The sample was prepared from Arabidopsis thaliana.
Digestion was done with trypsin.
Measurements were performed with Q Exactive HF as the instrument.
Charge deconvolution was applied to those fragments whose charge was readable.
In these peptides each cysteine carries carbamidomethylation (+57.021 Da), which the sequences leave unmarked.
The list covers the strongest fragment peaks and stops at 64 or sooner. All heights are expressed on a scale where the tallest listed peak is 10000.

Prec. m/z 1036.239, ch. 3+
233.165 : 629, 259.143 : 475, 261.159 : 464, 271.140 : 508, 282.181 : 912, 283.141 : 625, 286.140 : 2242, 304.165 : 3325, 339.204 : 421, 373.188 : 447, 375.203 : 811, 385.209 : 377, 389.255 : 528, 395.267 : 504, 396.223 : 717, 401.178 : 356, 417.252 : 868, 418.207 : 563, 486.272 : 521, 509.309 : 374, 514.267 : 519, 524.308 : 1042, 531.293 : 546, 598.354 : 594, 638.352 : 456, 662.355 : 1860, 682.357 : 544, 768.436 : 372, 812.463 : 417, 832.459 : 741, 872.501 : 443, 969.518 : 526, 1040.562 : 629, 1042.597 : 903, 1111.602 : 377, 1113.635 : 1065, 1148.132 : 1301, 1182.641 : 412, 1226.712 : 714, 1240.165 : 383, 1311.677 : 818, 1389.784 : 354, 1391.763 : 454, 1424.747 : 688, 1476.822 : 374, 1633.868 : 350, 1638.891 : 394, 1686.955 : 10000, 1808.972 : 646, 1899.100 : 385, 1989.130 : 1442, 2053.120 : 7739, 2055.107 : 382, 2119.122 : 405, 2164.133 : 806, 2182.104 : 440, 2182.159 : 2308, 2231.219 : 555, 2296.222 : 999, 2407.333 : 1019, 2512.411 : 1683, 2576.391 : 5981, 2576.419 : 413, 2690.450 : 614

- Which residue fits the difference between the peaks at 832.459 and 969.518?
  The gap amounts to 137.059; the matching residue is histidine (H) at residue mass 137.059.

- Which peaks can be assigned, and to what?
  662.355,y6
832.459,y8 +GL
969.518,y9 +H
1040.562,y10 +A
1111.602,y11 +A
1182.641,y12 +A
1311.677,y13 +E
1424.747,y14 +I
1638.891,y16 +TL
1808.972,y18 +GL
2053.120,y20 +PF
2182.159,y21 +E
1148.132,y22(2+) +I
1240.165,y24(2+) +AI
2576.419,y25 +P
2690.450,y26 +N
304.165,b3 +GVF
417.252,b4 +I
531.293,b5 +N
812.463,b8 +PAI
598.354,y6-CH4SO
1989.130,y20-CH4SO
2164.133,y21-H2O
2512.411,y25-CH4SO
514.267,b5-NH3
682.357,b7-NH3
389.255,a4
282.181,internal PAI
283.141,internal NPA
375.203,internal FIN
385.209,internal IEAA
395.267,internal PAII
396.223,internal INPA
524.308,internal PAIIE

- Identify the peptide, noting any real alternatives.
  GVFINPAIIEPFGLTLIEAAAHGLPM(ox)VATK
Posterior probability: 99%

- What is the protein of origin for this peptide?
  Sucrose-phosphate synthase 1 (SPS1, Q94BT0), residues 570 to 599.

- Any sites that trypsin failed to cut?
  Zero missed sites.